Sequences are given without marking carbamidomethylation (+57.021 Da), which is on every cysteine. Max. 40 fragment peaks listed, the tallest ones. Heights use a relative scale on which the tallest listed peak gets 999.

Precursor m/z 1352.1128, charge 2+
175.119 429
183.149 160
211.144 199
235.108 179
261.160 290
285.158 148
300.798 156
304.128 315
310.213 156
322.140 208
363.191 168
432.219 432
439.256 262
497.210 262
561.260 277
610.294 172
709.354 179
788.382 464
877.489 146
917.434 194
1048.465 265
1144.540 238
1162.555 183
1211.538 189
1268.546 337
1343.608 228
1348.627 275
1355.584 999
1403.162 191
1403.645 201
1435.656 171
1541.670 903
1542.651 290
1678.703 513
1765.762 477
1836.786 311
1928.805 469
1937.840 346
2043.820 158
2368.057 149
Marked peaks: 175.12 y1, 432.22 y4, 561.26 y5, 788.38 y8, 917.43 y9, 1048.47 y10, 1211.54 y11, 1268.55 y12, 1355.58 y13, 1541.67 y14, 1678.70 y15, 1765.76 y16, 1836.79 y17, 1937.84 y18, 261.16 b2, 1162.56 b11, 1348.63 b12, 1435.66 b13, 1144.54 b11-H2O, 1343.61 prec-NH3(2+)
Likeliest peptide: IFFAGTETASHWSGYMEGAVEAGER
Certainty: 99%
Chemical formula: C120H171N31O39S; Precursor mass error: +1.5 ppm; Explained intensity: 64%; Bond coverage: 15 of 24; From protein: Amine oxidase [flavin-containing] B (Maob, P19643); Location: 421-445; Precursor neutral mass: 2702.211 Da; Order not fixed by the main ion series: I1-F2, F3-E7, G18-V20, A22-E24

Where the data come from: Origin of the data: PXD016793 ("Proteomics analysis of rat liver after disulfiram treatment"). Sampled organism(s): Rattus norvegicus. The sample: strain: Sprague-Dawley; material: liver; treatment: disulfiram; dose: 100 mg/kg body weight; medium: standard diet; time: 12 weeks. Peptides were produced with trypsin as the protease. MS/MS on Q Exactive, fragmentation by HCD.